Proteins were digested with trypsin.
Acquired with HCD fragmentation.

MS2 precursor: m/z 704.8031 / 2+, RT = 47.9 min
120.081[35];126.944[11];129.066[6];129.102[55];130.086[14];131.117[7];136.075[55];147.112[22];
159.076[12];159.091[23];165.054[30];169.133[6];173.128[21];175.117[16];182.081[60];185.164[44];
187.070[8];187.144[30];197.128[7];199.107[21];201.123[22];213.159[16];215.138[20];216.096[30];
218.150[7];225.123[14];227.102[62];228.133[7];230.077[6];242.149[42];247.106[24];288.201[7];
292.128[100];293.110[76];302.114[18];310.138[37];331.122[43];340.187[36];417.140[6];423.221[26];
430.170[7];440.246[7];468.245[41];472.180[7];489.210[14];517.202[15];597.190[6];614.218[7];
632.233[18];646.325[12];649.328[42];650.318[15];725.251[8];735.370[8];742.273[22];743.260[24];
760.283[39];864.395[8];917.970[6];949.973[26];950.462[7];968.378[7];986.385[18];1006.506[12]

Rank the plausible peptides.
TNDWDQPEIQY (near certain, 99%)

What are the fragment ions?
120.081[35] ?;126.944[11] ?;129.066[6] ?;129.102[55] ?;130.086[14] ?;131.117[7] ?;136.075[55] Y immonium;147.112[22] ?;
159.076[12] ?;159.091[23] W immonium;165.054[30] ?;169.133[6] ?;173.128[21] ?;175.117[16] ?;182.081[60] y(1);185.164[44] ?;
187.070[8] ?;187.144[30] ?;197.128[7] ?;199.107[21] ?;201.123[22] ?;213.159[16] ?;215.138[20] ?;216.096[30] b(2);
218.150[7] ?;225.123[14] ?;227.102[62] ?;228.133[7] ?;230.077[6] ?;242.149[42] ?;247.106[24] ?;288.201[7] ?;
292.128[100] y(2)-H2O;293.110[76] y(2)-NH3;302.114[18] ?;310.138[37] y(2);331.122[43] b(3);340.187[36] int. PEI;417.140[6] int. DWD;423.221[26] y(3);
430.170[7] int. WDQ;440.246[7] ?;468.245[41] int. QPEI;472.180[7] ?;489.210[14] a(4);517.202[15] b(4);597.190[6] ?;614.218[7] b(5)-H2O;
632.233[18] b(5);646.325[12] ?;649.328[42] y(5);650.318[15] ?;725.251[8] ?;735.370[8] ?;742.273[22] b(6)-H2O;743.260[24] b(6)-NH3;
760.283[39] b(6);864.395[8] ?;917.970[6] ?;949.973[26] ?;950.462[7] ?;968.378[7] b(8)-H2O;986.385[18] b(8);1006.506[12] ?